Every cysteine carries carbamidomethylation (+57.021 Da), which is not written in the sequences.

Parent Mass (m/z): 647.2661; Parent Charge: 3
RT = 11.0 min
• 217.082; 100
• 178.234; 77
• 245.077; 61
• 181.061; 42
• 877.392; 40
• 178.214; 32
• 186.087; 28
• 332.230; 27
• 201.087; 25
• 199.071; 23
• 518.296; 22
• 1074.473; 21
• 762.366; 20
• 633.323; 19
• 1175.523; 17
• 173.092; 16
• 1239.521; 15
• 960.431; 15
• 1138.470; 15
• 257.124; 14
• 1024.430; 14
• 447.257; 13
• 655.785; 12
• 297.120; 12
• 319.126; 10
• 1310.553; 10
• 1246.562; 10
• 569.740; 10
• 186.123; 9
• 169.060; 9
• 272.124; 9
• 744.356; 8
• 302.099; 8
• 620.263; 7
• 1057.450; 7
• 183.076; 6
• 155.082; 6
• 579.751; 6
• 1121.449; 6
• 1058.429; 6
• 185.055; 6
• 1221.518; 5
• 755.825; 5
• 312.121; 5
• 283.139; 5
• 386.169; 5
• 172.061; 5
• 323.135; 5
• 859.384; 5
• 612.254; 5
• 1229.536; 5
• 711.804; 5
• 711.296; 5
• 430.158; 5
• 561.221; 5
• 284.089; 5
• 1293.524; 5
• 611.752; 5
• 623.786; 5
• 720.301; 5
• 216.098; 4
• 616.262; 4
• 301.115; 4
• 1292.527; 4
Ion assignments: 332.230 y3+, 447.257 y4+, 518.296 y5+, 633.323 y6+, 762.366 y7+, 877.392 y8+, 1024.430 y9+, 1138.470 y10+, 569.740 y10++, 1239.521 y11+, 620.263 y11++, 1310.553 y12+, 655.785 y12++, 720.301 y13++, 755.825 y14++, 245.077 b2+, 302.099 b3+, 430.158 b4+, 744.356 y7-H2O+, 859.384 y8-H2O+, 960.431 y9-CH4SO+, 1074.473 y10-CH4SO+, 1121.449 y10-NH3+, 561.221 y10-NH3++, 1175.523 y11-CH4SO+, 1221.518 y11-H2O+, 611.752 y11-NH3++, 1246.562 y12-CH4SO+, 1293.524 y12-NH3+, 623.786 y12-CH4SO++, 711.296 y13-H2O++, 284.089 b3-H2O+, 217.082 a2+, 155.082 int(AT-H2O), 173.092 int(AT), 183.076 int(AE-H2O), 186.087 int(GQ), 186.123 int(GK), 201.087 int(AE), 216.098 int(TN), 257.124 int(GQA), 272.124 int(AEA), 386.169 int(EGQA), 612.254 y11-NH3++ isotope, 711.804 y13-H2O++ isotope
Proposed peptide: DEGQAEATNM[+15.9949]DEDADGKK [0.99]
Elemental formula: C74H118N22O37S
Monoisotopic mass: 1938.7749 Da
Mass error: +0.8 ppm
Share of listed intensity explained: 71%
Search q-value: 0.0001
Observed mass: 1938.776 Da
Order taken from the database: D1-E2, G16-K18

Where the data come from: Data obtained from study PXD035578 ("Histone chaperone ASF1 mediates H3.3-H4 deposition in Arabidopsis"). The sample is from Arabidopsis thaliana. Experimental condition: strain: Col-0; method: IP-MS, 140 min gradient, Orbitrap. Proteolytic enzyme: trypsin. Fragmentation type: HCD.